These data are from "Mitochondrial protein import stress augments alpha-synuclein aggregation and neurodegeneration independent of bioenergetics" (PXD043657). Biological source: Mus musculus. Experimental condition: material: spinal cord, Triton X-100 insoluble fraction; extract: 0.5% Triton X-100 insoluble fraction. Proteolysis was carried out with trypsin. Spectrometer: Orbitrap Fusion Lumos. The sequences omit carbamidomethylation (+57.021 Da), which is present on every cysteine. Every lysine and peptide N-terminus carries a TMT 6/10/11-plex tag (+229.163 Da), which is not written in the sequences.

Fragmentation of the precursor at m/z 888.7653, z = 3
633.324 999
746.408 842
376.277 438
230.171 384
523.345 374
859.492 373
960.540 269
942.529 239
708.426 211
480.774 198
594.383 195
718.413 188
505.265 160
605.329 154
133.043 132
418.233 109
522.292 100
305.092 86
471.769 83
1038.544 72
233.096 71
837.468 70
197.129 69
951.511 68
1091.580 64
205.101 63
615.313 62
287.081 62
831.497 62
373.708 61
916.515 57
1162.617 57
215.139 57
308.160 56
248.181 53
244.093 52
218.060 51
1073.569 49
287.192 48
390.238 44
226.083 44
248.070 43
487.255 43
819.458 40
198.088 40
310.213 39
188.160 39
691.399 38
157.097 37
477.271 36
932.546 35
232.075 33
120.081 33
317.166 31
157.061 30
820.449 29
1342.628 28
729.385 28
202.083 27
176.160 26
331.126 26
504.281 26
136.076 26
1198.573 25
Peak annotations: y1 = 376.277, y2 = 523.345, y3 = 594.383, y4 = 708.426, y5 = 837.468, y6 = 951.511, y7 = 1038.544, y8 = 1198.573, y10 = 1342.628, b1 = 287.192, b2 = 418.233, b3 = 505.265, b4 = 633.324, b5 = 746.408, b6 = 859.492, b7 = 960.540, b8 = 1091.580, b9 = 1162.617, y4-NH3 = 691.399, y5-H2O = 819.458, y5-NH3 = 820.449, b3-H2O = 487.255, b4-H2O = 615.313, b5-NH3 = 729.385, b7-H2O = 942.529, b8-H2O = 1073.569, a2 = 390.238, a3 = 477.271, a4 = 605.329, a5 = 718.413, a6 = 831.497, a7 = 932.546, internal IT-H2O = 197.129, internal SN = 202.083, internal TM-CO = 205.101, internal IT = 215.139, internal CG = 218.060, internal NE-H2O = 226.083, internal AC = 232.075, internal TM = 233.096, internal NE = 244.093, internal SC = 248.070, internal CGS-H2O = 287.081, internal CGS = 305.092, internal SNE = 331.126, imm. F = 120.081, imm. C(cam) = 133.043, whole tag = 230.171
Best match: GMSQLITMACGSCSNENAFK
Confidence: confident
Modified residues: only the fixed ones
Monoisotopic mass: 2663.2581 Da
Error: +6.0 ppm
Explained intensity: 88%
Protein: 4-aminobutyrate aminotransferase, mitochondrial (Abat, P61922)
Residues: 154-173
Species: Mus musculus
Measured neutral mass: 2663.274 Da
Residues the ladder does not order: G11-S12